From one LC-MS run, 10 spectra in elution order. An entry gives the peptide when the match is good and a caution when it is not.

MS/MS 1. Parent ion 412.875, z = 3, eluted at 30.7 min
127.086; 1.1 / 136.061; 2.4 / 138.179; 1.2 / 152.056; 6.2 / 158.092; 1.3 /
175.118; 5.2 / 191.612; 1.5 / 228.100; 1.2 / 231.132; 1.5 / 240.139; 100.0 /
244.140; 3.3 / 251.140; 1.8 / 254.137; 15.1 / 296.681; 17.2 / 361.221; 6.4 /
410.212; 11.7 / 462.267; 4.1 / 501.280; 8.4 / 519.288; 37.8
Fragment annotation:
- 175.118: y1
- 361.221: y3
- 462.267: y4
- 519.288: y5
- 244.140: b2
- 158.092: y1-NH3
- 501.280: y5-H2O
- 251.140: y5-H2O^2
- 410.212: b4-H3PO4
- 254.137: b5-H3PO4^2
Peptide candidates:
* RSPS[+79.9663]PLGTSVR | 0.95
Monoisotopic mass: 1235.6024 Da | Intensity explained: 42% | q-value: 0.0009

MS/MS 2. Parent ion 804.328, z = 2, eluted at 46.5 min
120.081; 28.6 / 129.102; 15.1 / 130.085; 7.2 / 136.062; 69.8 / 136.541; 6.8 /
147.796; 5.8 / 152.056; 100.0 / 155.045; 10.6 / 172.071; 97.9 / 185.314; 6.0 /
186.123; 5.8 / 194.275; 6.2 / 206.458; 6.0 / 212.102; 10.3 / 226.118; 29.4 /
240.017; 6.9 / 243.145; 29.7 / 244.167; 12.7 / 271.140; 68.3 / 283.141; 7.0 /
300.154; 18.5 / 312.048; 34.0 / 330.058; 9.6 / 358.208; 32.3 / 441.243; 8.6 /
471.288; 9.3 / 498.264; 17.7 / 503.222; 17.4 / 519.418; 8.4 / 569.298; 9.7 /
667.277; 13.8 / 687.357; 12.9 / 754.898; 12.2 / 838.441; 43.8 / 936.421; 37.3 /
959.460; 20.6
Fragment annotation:
- 358.208: y3
- 667.277: y6
- 936.421: y9
- 172.071: b2
- 271.140: b3
- 129.102: y1-H2O
- 130.085: y1-NH3
- 441.243: y4-H3PO4
- 498.264: y5-H3PO4
- 569.298: y6-H3PO4
- 838.441: y9-H3PO4
- 503.222: y10-H3PO4^2
- 155.045: b2-NH3
- 243.145: a3
- 212.102: internal-PN
- 120.081: Imm-F
Peptide candidates:
* GNVFSS[+79.9663]PTAAGT[+79.9663]PNK | 0.90
* GNVFS[+79.9663]SPTAAGT[+79.9663]PNK | 0.05
Monoisotopic mass: 1606.6430 Da | Intensity explained: 54%

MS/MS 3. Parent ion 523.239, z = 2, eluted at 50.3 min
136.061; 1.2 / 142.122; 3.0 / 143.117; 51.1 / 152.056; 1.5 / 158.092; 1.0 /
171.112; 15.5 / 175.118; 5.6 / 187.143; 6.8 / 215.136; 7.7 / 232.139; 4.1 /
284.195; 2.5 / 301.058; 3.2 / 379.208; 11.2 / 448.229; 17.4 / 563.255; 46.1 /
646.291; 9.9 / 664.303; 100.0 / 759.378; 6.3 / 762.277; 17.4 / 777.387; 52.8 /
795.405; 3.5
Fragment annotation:
- 175.118: y1
- 232.139: y2
- 379.208: y3
- 762.277: y6
- 171.112: b2
- 284.195: b3
- 158.092: y1-NH3
- 448.229: y4-H3PO4
- 563.255: y5-H3PO4
- 664.303: y6-H3PO4
- 777.387: y7-H3PO4
- 143.117: a2
- 187.143: internal-IT-CO
- 215.136: internal-IT
Peptide candidates:
* GIITDS[+79.9663]FGR | 0.98
Monoisotopic mass: 1044.4641 Da | Intensity explained: 92%

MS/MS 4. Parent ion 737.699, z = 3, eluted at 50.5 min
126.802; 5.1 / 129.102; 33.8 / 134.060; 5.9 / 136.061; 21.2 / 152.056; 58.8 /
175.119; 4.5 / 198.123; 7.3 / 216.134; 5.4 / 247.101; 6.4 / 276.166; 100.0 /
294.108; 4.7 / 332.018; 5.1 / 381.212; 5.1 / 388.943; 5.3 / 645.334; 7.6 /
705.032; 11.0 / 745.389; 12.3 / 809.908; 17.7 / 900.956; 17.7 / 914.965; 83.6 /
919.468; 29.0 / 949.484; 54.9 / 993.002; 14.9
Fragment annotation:
- 175.119: y1
- 276.166: y2
- 645.334: y12^2
- 745.389: y14^2
- 809.908: y15^2
- 216.134: b2
- 900.956: y17-H3PO4^2
- 993.002: y19-H3PO4^2
- 198.123: b2-H2O
- 919.468: b18-H3PO4^2
- 705.032: precursor-H3PO4^3
Peptide candidates:
* KSPS[+79.9663]LESLSRPPSLGFGDTR | 0.60
* KS[+79.9663]PSLESLSRPPSLGFGDTR | 0.25

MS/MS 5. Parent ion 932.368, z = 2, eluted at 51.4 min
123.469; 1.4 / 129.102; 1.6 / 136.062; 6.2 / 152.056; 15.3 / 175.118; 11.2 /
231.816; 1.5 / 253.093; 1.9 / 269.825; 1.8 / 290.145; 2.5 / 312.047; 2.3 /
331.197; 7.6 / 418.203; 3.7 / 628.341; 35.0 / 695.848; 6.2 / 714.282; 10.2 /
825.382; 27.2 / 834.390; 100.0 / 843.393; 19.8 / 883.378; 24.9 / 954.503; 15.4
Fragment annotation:
- 175.118: y1
- 290.145: y2
- 418.203: y3
- 628.341: y5
- 954.503: y9-H3PO4
- 695.848: y13-H3PO4^2
- 714.282: b7-H3PO4
- 883.378: precursor-H3PO4^2
Peptide candidates:
* [-17.0265]-QPS[+79.9663]PSHDGSLS[+79.9663]PLQDR | 0.75
* [-17.0265]-QPS[+79.9663]PSHDGS[+79.9663]LSPLQDR | 0.10
* [-17.0265]-QPSPS[+79.9663]HDGSLS[+79.9663]PLQDR | 0.05

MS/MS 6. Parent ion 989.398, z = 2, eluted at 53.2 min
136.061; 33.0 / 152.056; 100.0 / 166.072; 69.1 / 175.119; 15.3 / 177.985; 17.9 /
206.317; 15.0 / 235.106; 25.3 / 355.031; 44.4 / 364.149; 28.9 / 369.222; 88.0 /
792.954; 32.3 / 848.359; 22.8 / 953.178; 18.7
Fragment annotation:
- 175.119: y1
- 369.222: y3
- 848.359: y7
- 235.106: b2
- 364.149: b3
Peptide candidates:
* SFEVEEVET[+79.9663]PNST[+79.9663]PPR | 0.65
* SFEVEEVET[+79.9663]PNS[+79.9663]TPPR | 0.25

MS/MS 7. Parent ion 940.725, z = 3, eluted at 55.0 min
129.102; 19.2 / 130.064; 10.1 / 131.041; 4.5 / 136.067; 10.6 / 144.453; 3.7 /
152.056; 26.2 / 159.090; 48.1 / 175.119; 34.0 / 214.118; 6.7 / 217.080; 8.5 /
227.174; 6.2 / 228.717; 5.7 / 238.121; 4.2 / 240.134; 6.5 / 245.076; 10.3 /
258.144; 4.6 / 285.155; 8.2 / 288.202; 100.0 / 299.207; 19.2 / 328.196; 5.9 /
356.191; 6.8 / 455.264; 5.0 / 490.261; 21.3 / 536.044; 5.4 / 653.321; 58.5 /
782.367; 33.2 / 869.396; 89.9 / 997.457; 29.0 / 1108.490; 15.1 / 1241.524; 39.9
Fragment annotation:
- 175.119: y1
- 288.202: y2
- 490.261: y4
- 653.321: y5
- 782.367: y6
- 869.396: y7
- 997.457: y8
- 1241.524: y10
- 214.118: b3
- 455.264: b6
- 1108.490: y9-H2O
- 129.102: a2
- 217.080: internal-SE
- 245.076: internal-ED
- 285.155: internal-GGLG
- 159.090: Imm-W
Peptide candidates:
* VGGLGAQGPS[+79.9663]GSSEWEDEQSEYSDIR | 0.30
* VGGLGAQGPSGSS[+79.9663]EWEDEQSEYSDIR | 0.30
* VGGLGAQGPSGS[+79.9663]SEWEDEQSEYSDIR | 0.25

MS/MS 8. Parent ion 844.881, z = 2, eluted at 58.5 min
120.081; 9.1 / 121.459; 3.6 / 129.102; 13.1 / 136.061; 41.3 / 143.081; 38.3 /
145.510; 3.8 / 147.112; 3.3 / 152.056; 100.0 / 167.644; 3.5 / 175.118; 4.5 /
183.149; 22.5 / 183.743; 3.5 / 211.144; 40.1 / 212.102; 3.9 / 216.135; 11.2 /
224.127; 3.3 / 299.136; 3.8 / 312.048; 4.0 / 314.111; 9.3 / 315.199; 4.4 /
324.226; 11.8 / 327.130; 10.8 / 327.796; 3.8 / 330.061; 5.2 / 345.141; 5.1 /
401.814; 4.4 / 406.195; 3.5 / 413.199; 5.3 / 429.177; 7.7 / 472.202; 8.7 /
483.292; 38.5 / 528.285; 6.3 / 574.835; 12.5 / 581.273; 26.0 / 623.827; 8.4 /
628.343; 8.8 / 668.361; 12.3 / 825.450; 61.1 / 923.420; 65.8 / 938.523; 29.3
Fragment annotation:
- 147.112: y1
- 314.111: y2
- 581.273: y5
- 143.081: b2
- 345.141: b4
- 668.361: b7
- 129.102: y1-H2O
- 216.135: y2-H3PO4
- 315.199: y3-H3PO4
- 483.292: y5-H3PO4
- 923.420: y9-H3PO4
- 623.827: y12-H3PO4^2
- 212.102: b3-H2O
- 327.130: b4-H2O
- 324.226: internal-PLL
Peptide candidates:
* AASDPLLSS[+79.9663]VSPAVS[+79.9663]K | 0.45
* AASDPLLSSVS[+79.9663]PAVS[+79.9663]K | 0.25
* AASDPLLS[+79.9663]SVSPAVS[+79.9663]K | 0.20

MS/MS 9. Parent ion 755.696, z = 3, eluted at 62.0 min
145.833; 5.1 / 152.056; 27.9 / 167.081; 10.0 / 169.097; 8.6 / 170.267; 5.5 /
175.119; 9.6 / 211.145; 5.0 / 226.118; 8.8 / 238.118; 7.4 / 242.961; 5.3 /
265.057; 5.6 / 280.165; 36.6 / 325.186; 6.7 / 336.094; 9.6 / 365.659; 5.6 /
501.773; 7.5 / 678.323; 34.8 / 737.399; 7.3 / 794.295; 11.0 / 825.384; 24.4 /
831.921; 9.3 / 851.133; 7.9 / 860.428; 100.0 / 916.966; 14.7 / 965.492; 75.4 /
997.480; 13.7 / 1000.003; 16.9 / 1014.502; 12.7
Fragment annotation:
- 175.119: y1
- 678.323: y5
- 825.384: y6
- 997.480: y8
- 831.921: y14^2
- 860.428: y15^2
- 916.966: y16^2
- 965.492: y17^2
- 169.097: b2
- 336.094: b3
- 1000.003: y18-H3PO4^2
- 238.118: b3-H3PO4
- 211.145: internal-PL
- 265.057: internal-PS[+79.9663]
Peptide candidates:
* APS[+79.9663]PLGPTRDPVATFLETC[+57.0215]R | 0.90
Monoisotopic mass: 2264.0661 Da | Intensity explained: 68% | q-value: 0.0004

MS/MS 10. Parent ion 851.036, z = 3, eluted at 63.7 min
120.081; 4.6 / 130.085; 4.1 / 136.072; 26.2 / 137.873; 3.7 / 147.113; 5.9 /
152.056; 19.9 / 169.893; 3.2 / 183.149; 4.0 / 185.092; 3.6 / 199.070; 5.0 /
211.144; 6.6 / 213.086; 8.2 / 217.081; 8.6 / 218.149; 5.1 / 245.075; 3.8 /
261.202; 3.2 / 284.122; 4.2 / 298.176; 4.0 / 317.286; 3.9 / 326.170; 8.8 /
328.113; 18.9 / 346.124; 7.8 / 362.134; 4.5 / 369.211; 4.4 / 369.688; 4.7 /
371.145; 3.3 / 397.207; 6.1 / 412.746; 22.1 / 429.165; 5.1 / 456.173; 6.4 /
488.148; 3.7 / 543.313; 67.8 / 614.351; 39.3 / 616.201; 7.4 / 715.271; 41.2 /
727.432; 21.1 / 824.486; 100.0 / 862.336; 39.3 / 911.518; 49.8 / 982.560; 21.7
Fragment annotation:
- 147.113: y1
- 218.149: y2
- 543.313: y5
- 614.351: y6
- 727.432: y7
- 824.486: y8
- 412.746: y8^2
- 911.518: y9
- 982.560: y10
- 130.085: y1-NH3
- 456.173: b5-H3PO4
- 616.201: b6-H3PO4
- 715.271: b7-H3PO4
- 862.336: b8-H3PO4
- 183.149: internal-PL-CO
- 185.092: internal-SP
- 199.070: internal-TD-H2O
- 211.144: internal-PL
- 213.086: internal-PD
- 217.081: internal-TD
- 245.075: internal-DE
- 284.122: internal-APD
- 298.176: internal-SPL
- 326.170: internal-PDL
- 328.113: internal-TDE-H2O
- 346.124: internal-TDE
- 369.211: internal-ASPL
- 397.207: internal-LAPD
- 120.081: Imm-F
Peptide candidates:
* AGS[+79.9663]EEC[+57.0215]VFYTDETASPLAPDLAK | 0.95
Monoisotopic mass: 2550.0873 Da | Intensity explained: 87% | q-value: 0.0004

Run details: Organism of origin: Homo sapiens. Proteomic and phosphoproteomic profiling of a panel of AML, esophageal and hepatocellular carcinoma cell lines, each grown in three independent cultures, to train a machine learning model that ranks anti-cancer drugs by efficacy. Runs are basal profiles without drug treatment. Experimental condition: material: cancer cell line. Protein digestion was performed with trypsin. MS instrument: Q Exactive Plus.